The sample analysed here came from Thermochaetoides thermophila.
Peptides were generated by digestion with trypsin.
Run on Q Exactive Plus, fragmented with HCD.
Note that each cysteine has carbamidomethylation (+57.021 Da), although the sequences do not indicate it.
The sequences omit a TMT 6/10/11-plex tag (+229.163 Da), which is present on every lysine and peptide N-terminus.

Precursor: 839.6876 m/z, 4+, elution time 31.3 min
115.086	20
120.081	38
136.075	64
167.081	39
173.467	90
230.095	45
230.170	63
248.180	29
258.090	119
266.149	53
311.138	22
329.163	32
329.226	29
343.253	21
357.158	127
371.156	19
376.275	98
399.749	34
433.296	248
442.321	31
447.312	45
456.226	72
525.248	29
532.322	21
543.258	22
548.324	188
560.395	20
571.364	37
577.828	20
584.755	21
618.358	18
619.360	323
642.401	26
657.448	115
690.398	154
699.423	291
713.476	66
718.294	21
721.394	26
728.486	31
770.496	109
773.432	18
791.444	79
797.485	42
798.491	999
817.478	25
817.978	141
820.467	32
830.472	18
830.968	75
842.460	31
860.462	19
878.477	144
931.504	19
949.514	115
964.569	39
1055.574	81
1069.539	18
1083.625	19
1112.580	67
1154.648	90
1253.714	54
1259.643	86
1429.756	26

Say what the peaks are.
m/z 376.275: y1
m/z 433.296: y2
m/z 548.324: y3
m/z 619.360: y4
m/z 690.398: y5
m/z 791.444: y6
m/z 878.477: y7
m/z 949.514: y8
m/z 1112.580: y9
m/z 1259.643: y10
m/z 1429.756: y12
m/z 343.253: b1
m/z 442.321: b2
m/z 571.364: b3
m/z 642.401: b4
m/z 699.423: b5
m/z 798.491: b6
m/z 1055.574: b8
m/z 1154.648: b9
m/z 1253.714: b10
m/z 266.149: y3-NH3(2+)
m/z 773.432: y6-H2O
m/z 860.462: y7-H2O
m/z 931.504: y8-H2O
m/z 770.496: a6
m/z 230.095: int. PC-CO
m/z 258.090: int. PC
m/z 311.138: int. FY
m/z 357.158: int. VPC
m/z 456.226: int. VPCV
m/z 543.258: int. PCVVS
m/z 120.081: imm F
m/z 136.075: imm Y
m/z 230.170: whole tag

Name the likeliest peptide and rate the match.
{"IVEAGVPCVVSAGNDGATGIFYASTAAN(+0.98)GK": 0.99}

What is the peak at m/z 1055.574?
The ion b8 accounts for m/z 1055.574: the first 8 residues (IVEAGVPC), charge 1+.

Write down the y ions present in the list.
y1, y2, y3, y4, y5, y6, y7, y8, y9, y10 and y12.

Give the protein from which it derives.
Serine-type endopeptidase-like protein (CTHT_0039850, G0S8P3, Chaetomium thermophilum), residues 292 to 321.